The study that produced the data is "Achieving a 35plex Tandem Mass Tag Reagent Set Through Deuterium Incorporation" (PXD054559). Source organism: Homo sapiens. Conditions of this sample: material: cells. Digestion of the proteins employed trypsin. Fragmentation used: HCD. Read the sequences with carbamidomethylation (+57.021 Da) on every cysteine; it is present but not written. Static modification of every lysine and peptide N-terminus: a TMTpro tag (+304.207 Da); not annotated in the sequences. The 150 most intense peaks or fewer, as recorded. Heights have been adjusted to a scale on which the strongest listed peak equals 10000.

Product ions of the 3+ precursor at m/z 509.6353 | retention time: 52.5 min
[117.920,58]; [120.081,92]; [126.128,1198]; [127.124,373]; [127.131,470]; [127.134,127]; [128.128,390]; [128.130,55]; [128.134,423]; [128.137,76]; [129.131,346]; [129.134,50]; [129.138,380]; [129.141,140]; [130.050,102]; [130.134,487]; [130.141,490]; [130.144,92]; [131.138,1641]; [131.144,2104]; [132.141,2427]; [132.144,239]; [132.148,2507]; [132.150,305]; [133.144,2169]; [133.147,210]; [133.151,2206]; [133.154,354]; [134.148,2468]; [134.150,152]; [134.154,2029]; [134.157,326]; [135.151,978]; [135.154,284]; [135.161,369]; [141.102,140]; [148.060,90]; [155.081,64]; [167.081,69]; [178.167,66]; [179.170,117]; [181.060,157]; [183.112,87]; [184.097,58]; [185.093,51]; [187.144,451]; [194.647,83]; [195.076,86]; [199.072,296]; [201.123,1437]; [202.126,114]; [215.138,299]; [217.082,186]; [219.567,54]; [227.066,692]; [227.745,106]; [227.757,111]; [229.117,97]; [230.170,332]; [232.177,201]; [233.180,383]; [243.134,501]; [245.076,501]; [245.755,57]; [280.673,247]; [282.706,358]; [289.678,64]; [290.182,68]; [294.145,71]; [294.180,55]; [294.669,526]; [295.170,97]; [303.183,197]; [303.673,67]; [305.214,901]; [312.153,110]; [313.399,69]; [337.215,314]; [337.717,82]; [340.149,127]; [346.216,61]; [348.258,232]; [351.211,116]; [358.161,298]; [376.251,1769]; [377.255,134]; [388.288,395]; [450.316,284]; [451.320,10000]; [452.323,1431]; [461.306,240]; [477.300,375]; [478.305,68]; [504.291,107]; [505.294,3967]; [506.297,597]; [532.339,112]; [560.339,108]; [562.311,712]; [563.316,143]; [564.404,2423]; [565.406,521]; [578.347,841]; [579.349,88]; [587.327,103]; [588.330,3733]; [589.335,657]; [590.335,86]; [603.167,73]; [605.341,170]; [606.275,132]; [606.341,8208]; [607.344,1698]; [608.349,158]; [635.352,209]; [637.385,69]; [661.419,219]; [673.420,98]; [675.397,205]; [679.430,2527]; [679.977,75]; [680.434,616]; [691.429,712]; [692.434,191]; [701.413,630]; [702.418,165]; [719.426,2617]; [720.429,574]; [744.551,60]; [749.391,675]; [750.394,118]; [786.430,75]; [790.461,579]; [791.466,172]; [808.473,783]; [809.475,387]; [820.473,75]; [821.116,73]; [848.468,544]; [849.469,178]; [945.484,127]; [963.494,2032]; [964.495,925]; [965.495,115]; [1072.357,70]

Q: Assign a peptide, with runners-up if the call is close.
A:
  AETLEDLK (secure)

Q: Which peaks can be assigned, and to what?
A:
- reporter, 126.13
- reporter, 127.12
- reporter, 127.13
- reporter, 127.13
- reporter, 128.13
- reporter, 128.13
- reporter, 128.13
- reporter, 128.14
- reporter, 129.13
- reporter, 129.13
- reporter, 129.14
- reporter, 129.14
- reporter, 130.13
- reporter, 130.14
- reporter, 130.14
- reporter, 131.14
- reporter, 131.14
- reporter, 132.14
- reporter, 132.14
- reporter, 132.15
- reporter, 132.15
- reporter, 133.14
- reporter, 133.15
- reporter, 133.15
- reporter, 133.15
- reporter, 134.15
- reporter, 134.15
- reporter, 134.15
- reporter, 134.16
- reporter, 135.15
- reporter, 135.15
- reporter, 135.16
- int TL-CO, 187.14
- int DL-CO, 201.12
- int DL-CO M+1, 202.13
- int TL, 215.14
- int ED-CO, 217.08
- int ED-H2O, 227.07
- int DL, 229.12
- int LE, 243.13
- int ED, 245.08
- y2^2+, 282.71
- cleaved tag, 305.21
- int LED-H2O, 340.15
- a1, 348.26
- int LED, 358.16
- b1, 376.25
- b1 M+1, 377.26
- y1, 451.32
- y1 M+1, 452.32
- a2, 477.30
- a2 M+1, 478.31
- b2, 505.29
- b2 M+1, 506.30
- y2, 564.40
- y2 M+1, 565.41
- a3, 578.35
- a3 M+1, 579.35
- b3-H2O, 588.33
- b3-H2O M+1, 589.34
- b3-H2O M+2, 590.34
- b3, 606.34
- b3 M+1, 607.34
- b3 M+2, 608.35
- y3-H2O, 661.42
- y3, 679.43
- y3 M+1, 680.43
- a4, 691.43
- a4 M+1, 692.43
- b4-H2O, 701.41
- b4-H2O M+1, 702.42
- b4, 719.43
- b4 M+1, 720.43
- y4-H2O, 790.46
- y4-H2O M+1, 791.47
- y4, 808.47
- y4 M+1, 809.48
- a5, 820.47
- b5, 848.47
- b5 M+1, 849.47
- b6-H2O, 945.48
- b6, 963.49
- b6 M+1, 964.50
- b6 M+2, 965.50

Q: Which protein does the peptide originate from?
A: Dynamin-binding protein (DNMBP, Q6XZF7), residues 729 to 736.

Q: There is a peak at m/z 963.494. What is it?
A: The ion b6 accounts for m/z 963.494: the first 6 residues (AETLED), charge 1+.

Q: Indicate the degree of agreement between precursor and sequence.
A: The m/z should be 509.6356 in theory, so the error is -0.5 ppm.

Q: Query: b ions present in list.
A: b1, b2, b3, b4, b5 and b6.